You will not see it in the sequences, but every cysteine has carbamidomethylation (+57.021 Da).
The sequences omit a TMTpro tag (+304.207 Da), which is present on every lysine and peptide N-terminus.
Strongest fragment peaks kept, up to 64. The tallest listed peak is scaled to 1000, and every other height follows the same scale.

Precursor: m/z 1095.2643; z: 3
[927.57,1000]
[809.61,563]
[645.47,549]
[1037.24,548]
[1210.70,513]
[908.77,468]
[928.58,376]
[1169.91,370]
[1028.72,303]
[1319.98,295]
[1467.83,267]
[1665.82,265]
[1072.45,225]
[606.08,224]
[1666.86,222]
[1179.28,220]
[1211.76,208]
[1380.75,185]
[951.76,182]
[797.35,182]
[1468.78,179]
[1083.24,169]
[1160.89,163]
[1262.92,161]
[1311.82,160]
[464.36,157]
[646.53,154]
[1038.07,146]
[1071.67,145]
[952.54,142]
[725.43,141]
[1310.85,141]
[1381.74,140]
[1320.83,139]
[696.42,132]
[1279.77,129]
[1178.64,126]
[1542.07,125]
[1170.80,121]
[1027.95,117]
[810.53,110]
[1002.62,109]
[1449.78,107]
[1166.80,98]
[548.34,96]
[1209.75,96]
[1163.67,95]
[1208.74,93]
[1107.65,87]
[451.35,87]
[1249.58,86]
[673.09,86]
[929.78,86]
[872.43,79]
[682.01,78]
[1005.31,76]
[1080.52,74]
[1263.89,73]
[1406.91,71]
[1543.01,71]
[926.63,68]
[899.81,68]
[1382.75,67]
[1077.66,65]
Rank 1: YDIPATAATATSPTPNPVPSVPANPPK selected as M+1
Certainty: 80%
Could also be: something else (20%)
Measured neutral mass: 3282.771 Da (M+1 peak)
Identified fragments: 451.35 y1 | 464.36 y6(2+) | 548.34 y2 | 606.08 y9(2+) | 645.47 y3 | 646.53 y3 iso1 | 696.42 b3 | 809.61 y13(2+) | 908.77 y15(2+) | 927.57 y6 | 928.58 y6 iso1 | 1002.62 y17(2+) | 1037.24 b18(2+) | 1107.65 b8 | 1169.91 b21-H2O(2+) | 1178.64 b21(2+) | 1208.74 b9 | 1210.70 y9 | 1211.76 y9 iso1 | 1262.92 b23(2+) | 1279.77 b10 | 1310.85 b24-H2O(2+) | 1319.98 b24(2+) | 1380.75 b11 | 1381.74 b11 iso1 | 1406.91 y11 | 1449.78 b12-H2O | 1467.83 b12 | 1468.78 b12 iso1 | 1665.82 b14 | 1666.86 b14 iso1

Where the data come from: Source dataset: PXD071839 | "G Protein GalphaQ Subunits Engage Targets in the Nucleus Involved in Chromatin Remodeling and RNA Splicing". In terms of species, the sample is from Homo sapiens. Biotin labeling (500 µM, 1 h), streptavidin pulldown, on-bead trypsin digestion, TMT10plex labeling, high-pH reversed-phase fractionation into 8 fractions; nano-LC C18 on Orbitrap Fusion with multinotch SPS-MS3; Proteome Discoverer 2.4. Recorded for this sample: strain: HEK293A; material: cells; extract: streptavidin pulldown of biotinylated proteins; multiplexed conditions: Galphaq(Q209L)-TurboID, Galphaq(wild type)-TurboID, TurboID-CaaX control. Proteolysis was carried out with trypsin. Instrument: Orbitrap Fusion (fragmentation by CID). The fragment scans are low resolution (about ±0.5 m/z).